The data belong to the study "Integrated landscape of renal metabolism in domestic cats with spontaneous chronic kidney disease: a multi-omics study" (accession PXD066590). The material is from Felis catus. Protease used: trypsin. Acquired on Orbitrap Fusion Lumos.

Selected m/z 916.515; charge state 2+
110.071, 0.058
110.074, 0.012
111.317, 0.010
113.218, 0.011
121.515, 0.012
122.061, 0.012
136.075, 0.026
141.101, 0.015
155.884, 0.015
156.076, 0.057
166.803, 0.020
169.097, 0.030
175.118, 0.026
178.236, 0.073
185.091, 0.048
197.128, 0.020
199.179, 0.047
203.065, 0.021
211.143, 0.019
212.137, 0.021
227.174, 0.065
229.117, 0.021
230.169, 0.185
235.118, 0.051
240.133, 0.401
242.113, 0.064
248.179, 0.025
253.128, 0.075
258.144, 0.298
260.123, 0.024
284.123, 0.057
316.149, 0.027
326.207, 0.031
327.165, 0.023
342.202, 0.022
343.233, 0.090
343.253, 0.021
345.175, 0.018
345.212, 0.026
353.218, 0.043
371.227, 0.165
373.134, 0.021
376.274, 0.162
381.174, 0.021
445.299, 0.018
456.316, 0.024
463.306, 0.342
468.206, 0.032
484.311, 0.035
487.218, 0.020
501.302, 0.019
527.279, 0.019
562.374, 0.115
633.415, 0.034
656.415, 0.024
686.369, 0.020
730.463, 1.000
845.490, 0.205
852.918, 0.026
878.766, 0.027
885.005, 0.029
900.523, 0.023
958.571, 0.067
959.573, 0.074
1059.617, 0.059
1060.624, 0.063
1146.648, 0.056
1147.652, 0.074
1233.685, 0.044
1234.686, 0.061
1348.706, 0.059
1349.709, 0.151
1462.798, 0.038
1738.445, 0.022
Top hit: GSLLIDSSTIDPAVSK(tmt)
How sure: 99%
Share of listed intensity explained: 76%; Bonds covered: 13 of 15; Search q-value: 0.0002; Taxon: Felis catus; Measured neutral mass: 1831.015 Da; Order not shown by the fragments: G1-L3
Peaks accounted for: 141.101 -> PA-28 internal, 169.097 -> PA internal, 199.179 -> LL-28 internal, 203.065 -> DS internal, 227.174 -> LL internal, 229.117 -> ID internal, 230.169 -> tag ion, 240.133 -> b3-18, 258.144 -> b3, 284.123 -> DPA internal, 316.149 -> IDS internal, 342.202 -> LID internal, 343.233 -> a4, 353.218 -> b4-18, 371.227 -> b4, 376.274 -> y1, 445.299 -> y2-18, 456.316 -> a5, 463.306 -> y2, 484.311 -> b5, 562.374 -> y3, 633.415 -> y4, 686.369 -> b7, 730.463 -> y5, 845.490 -> y6, 958.571 -> y7, 959.573 -> y7 iso1, 1059.617 -> y8, 1060.624 -> y8 iso1, 1146.648 -> y9, 1147.652 -> y9 iso1, 1233.685 -> y10, 1234.686 -> y10 iso1, 1348.706 -> y11